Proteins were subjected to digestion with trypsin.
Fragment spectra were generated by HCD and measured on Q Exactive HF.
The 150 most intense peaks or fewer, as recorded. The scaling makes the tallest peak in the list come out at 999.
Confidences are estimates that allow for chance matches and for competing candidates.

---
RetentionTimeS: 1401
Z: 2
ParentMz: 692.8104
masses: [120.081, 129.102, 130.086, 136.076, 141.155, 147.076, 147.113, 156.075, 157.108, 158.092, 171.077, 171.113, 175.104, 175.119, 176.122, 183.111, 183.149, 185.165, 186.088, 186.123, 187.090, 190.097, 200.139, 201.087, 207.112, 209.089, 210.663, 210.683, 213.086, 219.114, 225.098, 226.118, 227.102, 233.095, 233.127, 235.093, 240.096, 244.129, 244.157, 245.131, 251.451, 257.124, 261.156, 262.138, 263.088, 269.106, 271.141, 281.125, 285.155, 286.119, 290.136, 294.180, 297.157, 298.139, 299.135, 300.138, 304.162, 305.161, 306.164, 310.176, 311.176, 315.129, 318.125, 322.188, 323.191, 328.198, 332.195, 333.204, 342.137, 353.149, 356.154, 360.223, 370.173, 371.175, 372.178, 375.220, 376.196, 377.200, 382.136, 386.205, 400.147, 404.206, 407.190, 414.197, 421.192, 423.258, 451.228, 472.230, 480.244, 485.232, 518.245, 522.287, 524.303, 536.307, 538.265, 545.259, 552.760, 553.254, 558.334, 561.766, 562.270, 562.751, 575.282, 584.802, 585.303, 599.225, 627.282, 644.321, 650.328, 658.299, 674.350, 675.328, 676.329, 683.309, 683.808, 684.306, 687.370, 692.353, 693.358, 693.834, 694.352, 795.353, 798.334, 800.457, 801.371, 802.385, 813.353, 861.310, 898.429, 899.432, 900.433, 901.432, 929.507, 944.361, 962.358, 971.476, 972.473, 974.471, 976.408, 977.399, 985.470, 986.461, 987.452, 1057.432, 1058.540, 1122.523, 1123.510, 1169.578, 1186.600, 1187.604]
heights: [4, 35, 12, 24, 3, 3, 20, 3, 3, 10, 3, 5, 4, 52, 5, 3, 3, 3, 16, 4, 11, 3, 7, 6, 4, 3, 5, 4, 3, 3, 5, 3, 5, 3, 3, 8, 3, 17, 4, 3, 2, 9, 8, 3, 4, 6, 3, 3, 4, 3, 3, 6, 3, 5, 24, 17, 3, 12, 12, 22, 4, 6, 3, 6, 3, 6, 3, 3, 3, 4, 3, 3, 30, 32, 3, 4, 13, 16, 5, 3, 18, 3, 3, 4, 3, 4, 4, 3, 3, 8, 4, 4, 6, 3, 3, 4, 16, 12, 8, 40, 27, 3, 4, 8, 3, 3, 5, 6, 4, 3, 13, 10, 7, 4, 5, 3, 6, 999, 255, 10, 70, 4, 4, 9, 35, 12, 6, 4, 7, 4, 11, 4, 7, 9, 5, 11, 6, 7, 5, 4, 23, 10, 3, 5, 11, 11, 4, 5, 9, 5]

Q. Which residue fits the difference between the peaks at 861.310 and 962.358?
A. gap=101.048; residue=threonine (T); residue mass=101.048

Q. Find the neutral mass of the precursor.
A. 1383.606 Da, calculated as (m/z − 1.00728) × 2.

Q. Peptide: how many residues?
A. 11 residues long.

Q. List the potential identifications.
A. MMHSNMETLYK
Conf.: 0.99

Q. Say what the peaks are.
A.
| m/z | ion |
|---|---|
| 561.766 | y9++ |
| 129.102 | y1-H2O |
| 562.270 | y9++ isotope |
| 136.076 | imm(Y) |
| 985.470 | y8 |
| 310.176 | y2 |
| 147.113 | y1 |
| 400.147 | b3 |
| 552.760 | y9-H2O++ |
| 130.086 | y1-NH3 |
| 553.254 | y9-NH3++ |
| 1122.523 | y9 |
| 944.361 | b8-H2O |
| 235.093 | a2 |
| 898.429 | y7 |
| 524.303 | y4 |
| 683.808 | precursor-H2O++ |
| 962.358 | b8 |
| 382.136 | b3-H2O |
| 627.282 | y10++ |
| 1057.432 | b9-H2O |
| 899.432 | y7 isotope |
| 311.176 | y2 isotope |
| 861.310 | b7 |
| 423.258 | y3 |
| 263.088 | b2 |
| 684.306 | precursor-H2O++ isotope |
Probably co-isolated: AKQEELEAALQR [z=2] - y1 175.119, b2 200.139, b3 328.198, y5 558.334, y7 800.457, y8 929.507, y10 1186.600